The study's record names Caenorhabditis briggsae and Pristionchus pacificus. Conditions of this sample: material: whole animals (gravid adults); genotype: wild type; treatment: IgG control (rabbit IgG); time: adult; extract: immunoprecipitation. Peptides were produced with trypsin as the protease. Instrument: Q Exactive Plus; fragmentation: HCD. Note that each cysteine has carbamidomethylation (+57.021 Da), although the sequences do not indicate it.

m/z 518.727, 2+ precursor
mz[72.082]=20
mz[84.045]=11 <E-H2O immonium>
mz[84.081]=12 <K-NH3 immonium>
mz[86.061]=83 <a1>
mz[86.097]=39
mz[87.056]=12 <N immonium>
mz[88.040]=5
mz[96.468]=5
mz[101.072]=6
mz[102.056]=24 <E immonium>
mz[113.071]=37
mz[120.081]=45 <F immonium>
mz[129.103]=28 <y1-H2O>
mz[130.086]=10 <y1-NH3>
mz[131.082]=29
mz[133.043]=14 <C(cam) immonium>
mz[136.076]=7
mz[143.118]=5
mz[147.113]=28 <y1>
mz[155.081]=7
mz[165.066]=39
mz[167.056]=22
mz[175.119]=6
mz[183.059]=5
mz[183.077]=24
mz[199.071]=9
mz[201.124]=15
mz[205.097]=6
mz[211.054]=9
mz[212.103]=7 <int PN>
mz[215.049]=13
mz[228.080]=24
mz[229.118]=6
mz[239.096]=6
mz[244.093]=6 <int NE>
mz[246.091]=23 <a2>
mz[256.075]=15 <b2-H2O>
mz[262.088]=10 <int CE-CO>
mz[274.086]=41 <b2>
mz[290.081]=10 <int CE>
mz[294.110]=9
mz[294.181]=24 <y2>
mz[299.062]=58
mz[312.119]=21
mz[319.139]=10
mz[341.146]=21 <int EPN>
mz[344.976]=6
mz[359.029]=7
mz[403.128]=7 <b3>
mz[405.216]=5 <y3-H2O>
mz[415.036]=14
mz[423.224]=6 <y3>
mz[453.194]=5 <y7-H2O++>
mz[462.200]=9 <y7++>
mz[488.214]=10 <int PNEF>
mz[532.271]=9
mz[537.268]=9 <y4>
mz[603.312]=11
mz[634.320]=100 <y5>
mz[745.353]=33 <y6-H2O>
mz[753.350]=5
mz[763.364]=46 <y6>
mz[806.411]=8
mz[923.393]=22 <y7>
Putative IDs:
* (ac)-ACEPNEFK, probability 80%
Measured neutral mass: 1035.439 Da